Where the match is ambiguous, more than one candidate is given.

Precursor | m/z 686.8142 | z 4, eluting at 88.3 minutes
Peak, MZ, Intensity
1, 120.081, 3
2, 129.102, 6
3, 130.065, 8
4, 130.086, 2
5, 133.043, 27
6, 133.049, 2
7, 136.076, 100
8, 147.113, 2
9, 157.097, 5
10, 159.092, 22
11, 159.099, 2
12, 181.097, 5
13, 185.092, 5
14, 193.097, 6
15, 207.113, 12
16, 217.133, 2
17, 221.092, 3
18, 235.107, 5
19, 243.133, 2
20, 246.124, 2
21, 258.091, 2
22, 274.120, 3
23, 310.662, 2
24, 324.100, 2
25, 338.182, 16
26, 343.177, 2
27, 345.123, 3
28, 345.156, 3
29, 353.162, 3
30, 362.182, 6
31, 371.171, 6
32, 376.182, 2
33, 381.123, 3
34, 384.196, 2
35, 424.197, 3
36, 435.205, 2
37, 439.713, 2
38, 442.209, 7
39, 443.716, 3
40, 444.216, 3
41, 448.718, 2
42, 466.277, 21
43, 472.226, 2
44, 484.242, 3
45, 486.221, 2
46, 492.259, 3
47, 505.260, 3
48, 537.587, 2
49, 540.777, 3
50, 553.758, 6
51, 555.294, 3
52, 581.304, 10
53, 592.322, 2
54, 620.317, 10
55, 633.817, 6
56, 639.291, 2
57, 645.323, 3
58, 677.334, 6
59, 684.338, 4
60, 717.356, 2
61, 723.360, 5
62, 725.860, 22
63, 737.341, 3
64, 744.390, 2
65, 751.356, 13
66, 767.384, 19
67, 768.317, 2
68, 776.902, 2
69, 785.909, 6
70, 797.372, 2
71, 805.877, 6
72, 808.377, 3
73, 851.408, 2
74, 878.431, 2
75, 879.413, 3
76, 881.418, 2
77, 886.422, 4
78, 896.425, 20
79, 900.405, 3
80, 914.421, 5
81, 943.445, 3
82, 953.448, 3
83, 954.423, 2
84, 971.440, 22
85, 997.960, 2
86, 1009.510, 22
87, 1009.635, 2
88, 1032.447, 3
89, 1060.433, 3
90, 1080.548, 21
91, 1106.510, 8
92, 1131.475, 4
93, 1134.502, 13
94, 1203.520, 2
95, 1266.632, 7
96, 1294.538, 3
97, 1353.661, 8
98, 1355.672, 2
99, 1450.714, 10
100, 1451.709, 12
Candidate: YATRQMYGYC(+57.02)PSWALEWDYRK
Match probability: 99%
Elemental formula: C126H174N32O34S2; Calculated mass: 2743.2312 Da; Precursor error: -1.3 ppm; Share of listed intensity explained: 82%; Bond coverage: 17 of 20; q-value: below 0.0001; Protein: poly(A)-specific ribonuclease (LOC113496590, A0A7E5VTJ4); Organism: Trichoplusia ni; Stretches of unproven order: Y1-A2, T3-R4, Y19-R20
Matched peaks: 147.113 = y1, 466.277 = y3, 581.304 = y4, 767.384 = y5, 384.196 = y5++, 896.425 = y6, 448.718 = y6++, 1009.510 = y7, 505.260 = y7++, 1080.548 = y8, 540.777 = y8++, 1266.632 = y9, 633.817 = y9++, 1353.661 = y10, 677.334 = y10++, 1450.714 = y11, 725.860 = y11++, 484.242 = y11+++, 805.877 = y12++, 537.587 = y12+++, 235.107 = b2, 492.259 = b4, 620.317 = b5, 310.662 = b5++, 751.356 = b6, 376.182 = b6++, 914.421 = b7, 971.440 = b8, 486.221 = b8++, 1134.502 = b9, 1294.538 = b10, 129.102 = y1-H2O, 130.086 = y1-NH3, 439.713 = y6-H2O++, 954.423 = b8-NH3, 1131.475 = b18-NH3++, 207.113 = a2, 592.322 = a5, 723.360 = a6, 886.422 = a7, 943.445 = a8, 1106.510 = a9, 157.097 = PS-CO internal, 185.092 = PS internal, 193.097 = YG-CO internal, 221.092 = YG internal, 243.133 = LE internal, 246.124 = SW-CO internal, 258.091 = C(+57.02)P internal, 274.120 = SW internal, 324.100 = YC(+57.02) internal, 345.123 = C(+57.02)PS internal, 345.156 = SWA internal, 353.162 = PSW-H2O internal, 371.171 = PSW internal, 381.123 = GYC(+57.02) internal, 442.209 = PSWA internal, 555.294 = PSWAL internal, 684.338 = PSWALE internal, 133.043 = imm C(cam), 136.076 = imm Y, 159.092 = imm W, 1451.709 = y11 iso1

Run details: The sample comes from Trichoplusia ni. Protease: trypsin. Instrument: Orbitrap Exploris 480, HCD.